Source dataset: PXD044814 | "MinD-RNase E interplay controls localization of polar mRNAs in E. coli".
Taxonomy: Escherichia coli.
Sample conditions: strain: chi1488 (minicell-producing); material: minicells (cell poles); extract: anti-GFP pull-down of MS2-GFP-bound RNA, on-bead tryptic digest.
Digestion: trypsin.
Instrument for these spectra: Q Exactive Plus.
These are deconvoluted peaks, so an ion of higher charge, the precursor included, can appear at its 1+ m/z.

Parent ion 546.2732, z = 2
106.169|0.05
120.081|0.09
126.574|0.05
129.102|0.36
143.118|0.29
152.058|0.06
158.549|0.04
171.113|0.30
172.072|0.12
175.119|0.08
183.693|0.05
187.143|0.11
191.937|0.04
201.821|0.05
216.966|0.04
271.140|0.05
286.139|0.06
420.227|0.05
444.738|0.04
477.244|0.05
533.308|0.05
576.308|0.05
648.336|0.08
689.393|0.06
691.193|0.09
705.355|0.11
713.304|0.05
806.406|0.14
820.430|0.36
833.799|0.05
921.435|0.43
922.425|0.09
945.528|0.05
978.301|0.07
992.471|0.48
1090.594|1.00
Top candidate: VADTGDIAAMK, probability 99%
Modifications: none
Formula: C45H78N12O17S
Calculated monoisotopic mass: 1090.5329 Da
Error: -0.9 ppm
Intensity explained: 46%
Cleavages seen: 7 of 10
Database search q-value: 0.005
Protein's organism: Escherichia coli
Neutral mass: 1090.532 Da
Cleavage: one end was not made by the enzyme
Peaks accounted for: 129.102 -> y1-18 | 143.118 -> a2 | 171.113 -> b2 | 286.139 -> b3 | 420.227 -> y4 | 533.308 -> y5 | 648.336 -> y6 | 705.355 -> y7 | 806.406 -> y8 | 921.435 -> y9 | 992.471 -> y10